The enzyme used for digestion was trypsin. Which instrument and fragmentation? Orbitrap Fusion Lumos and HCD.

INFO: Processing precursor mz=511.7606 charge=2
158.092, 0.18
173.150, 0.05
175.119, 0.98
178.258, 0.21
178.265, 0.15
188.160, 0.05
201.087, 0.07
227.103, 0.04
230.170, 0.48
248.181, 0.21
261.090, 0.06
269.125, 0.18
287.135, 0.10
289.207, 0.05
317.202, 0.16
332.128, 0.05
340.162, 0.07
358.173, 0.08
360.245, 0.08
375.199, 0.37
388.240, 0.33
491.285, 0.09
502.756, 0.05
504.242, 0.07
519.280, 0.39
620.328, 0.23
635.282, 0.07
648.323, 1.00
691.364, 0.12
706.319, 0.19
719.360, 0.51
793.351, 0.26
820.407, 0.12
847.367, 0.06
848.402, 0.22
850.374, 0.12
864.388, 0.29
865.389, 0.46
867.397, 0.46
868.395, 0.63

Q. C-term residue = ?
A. R, that is, arginine.

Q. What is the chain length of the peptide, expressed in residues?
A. Residues: 7.

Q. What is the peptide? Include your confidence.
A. (tmt)-SAMEAER
ID confidence: 99%

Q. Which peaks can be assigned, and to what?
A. 158.092 = y(1)-NH3+, 175.119 = y(1)+, 201.087 = internal-EA, 230.170 = cleaved tag, 261.090 = internal-ME, 287.135 = y(2)-NH3+, 289.207 = a(1)+, 317.202 = b(1)+, 332.128 = internal-AME, 358.173 = y(3)-NH3+, 360.245 = a(2)+, 375.199 = y(3)+, 388.240 = b(2)+, 491.285 = a(3)+, 502.756 = parent-H2O++, 504.242 = y(4)+, 519.280 = b(3)+, 620.328 = a(4)+, 635.282 = y(5)+, 648.323 = b(4)+, 691.364 = a(5)+, 706.319 = y(6)+, 719.360 = b(5)+, 820.407 = a(6)+, 848.402 = b(6)+

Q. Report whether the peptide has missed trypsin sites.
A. No.

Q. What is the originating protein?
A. Dolichyl-diphosphooligosaccharide--protein glycosyltransferase subunit 1 (Rpn1, G3HID0), residues 567 to 573.

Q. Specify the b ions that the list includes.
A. b1, b2, b3, b4, b5 and b6.

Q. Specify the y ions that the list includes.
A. y1, y3, y4, y5 and y6.